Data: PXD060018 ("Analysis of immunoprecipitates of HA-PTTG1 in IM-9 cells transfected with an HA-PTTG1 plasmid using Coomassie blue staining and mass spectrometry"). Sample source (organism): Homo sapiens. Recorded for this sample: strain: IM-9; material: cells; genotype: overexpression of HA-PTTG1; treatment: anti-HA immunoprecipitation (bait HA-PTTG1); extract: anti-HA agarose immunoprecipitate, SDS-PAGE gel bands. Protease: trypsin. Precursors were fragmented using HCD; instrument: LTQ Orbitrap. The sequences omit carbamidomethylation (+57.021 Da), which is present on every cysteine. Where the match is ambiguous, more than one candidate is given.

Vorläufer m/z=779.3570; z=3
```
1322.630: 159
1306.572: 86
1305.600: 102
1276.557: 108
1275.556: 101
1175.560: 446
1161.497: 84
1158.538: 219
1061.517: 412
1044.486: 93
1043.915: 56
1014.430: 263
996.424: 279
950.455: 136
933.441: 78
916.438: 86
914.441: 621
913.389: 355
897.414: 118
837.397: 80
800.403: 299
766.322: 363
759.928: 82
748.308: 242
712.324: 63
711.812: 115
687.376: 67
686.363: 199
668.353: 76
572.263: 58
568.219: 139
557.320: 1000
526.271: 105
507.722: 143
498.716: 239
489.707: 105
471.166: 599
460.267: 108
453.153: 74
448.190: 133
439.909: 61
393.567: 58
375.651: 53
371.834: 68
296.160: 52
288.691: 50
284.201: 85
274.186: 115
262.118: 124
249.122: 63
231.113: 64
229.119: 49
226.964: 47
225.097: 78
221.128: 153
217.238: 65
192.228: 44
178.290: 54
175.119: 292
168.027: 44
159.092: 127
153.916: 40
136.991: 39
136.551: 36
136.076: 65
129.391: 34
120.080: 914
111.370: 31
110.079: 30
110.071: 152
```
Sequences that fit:
* HSMDPPTFTFNFNNEPWVR (confident, 99%)
Molecular formula: C107H146N28O30S | Precursor error: +0.5 ppm | Explained intensity: 82% | Measured neutral mass: 2335.049 Da | Residues whose order the peaks leave open: H1-S2, M3-D4, P6-T7
Fragment matches:
  175.119 y1+
  274.186 y2+
  460.267 y3+
  557.320 y4+
  686.363 y5+
  800.403 y6+
  914.441 y7+
  1061.517 y8+
  1175.560 y9+
  1322.630 y10+
  225.097 b2+
  471.166 b4+
  568.219 b5+
  766.322 b7+
  913.389 b8+
  1014.430 b9+
  507.722 b9++
  1161.497 b10+
  1275.556 b11+
  711.812 b12++
  668.353 y5-H2O+
  897.414 y7-NH3+
  1044.486 y8-NH3+
  1158.538 y9-NH3+
  1305.600 y10-NH3+
  453.153 b4-H2O+
  748.308 b7-H2O+
  448.190 b8-H2O++
  996.424 b9-H2O+
  498.716 b9-H2O++
  221.128 internal-TF-CO
  231.113 internal-TF-H2O
  249.122 internal-TF
  262.118 internal-FN
  296.160 internal-PPT
  110.071 immonium H
  120.080 immonium F
  159.092 immonium W
  1276.557 b11+ 13C